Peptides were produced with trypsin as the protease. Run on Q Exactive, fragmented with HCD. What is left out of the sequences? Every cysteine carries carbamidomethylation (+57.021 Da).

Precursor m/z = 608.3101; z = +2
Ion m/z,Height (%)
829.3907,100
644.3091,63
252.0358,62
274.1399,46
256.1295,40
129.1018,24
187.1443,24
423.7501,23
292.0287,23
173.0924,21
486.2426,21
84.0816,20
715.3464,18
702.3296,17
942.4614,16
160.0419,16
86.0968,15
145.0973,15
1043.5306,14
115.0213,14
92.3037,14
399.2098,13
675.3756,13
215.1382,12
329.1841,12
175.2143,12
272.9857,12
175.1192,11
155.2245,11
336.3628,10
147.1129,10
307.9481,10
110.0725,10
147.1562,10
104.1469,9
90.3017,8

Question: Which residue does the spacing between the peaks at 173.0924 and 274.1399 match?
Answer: Subtraction gives 101.0475, which matches the residue mass of threonine (T) (101.0477).

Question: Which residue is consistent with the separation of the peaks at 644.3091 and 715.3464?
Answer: The two peaks differ by 71.0373; this matches alanine (A), residue mass 71.0371.

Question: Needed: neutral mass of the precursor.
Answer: Evaluating 2 × (m/z − 1.00728) gives 1214.606 Da.

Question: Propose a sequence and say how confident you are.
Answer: TATINASASHSR
P(correct): 99%
Runners-up: none close

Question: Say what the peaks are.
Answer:
175.1192,y1
399.2098,y3
486.2426,y4
644.3091,y6
715.3464,y7
829.3907,y8
1043.5306,y10
173.0924,b2
274.1399,b3
256.1295,b3-H2O
145.0973,a2
187.1443,int TI-CO
215.1382,int TI
329.1841,int TIN
86.0968,imm L/I
110.0725,imm H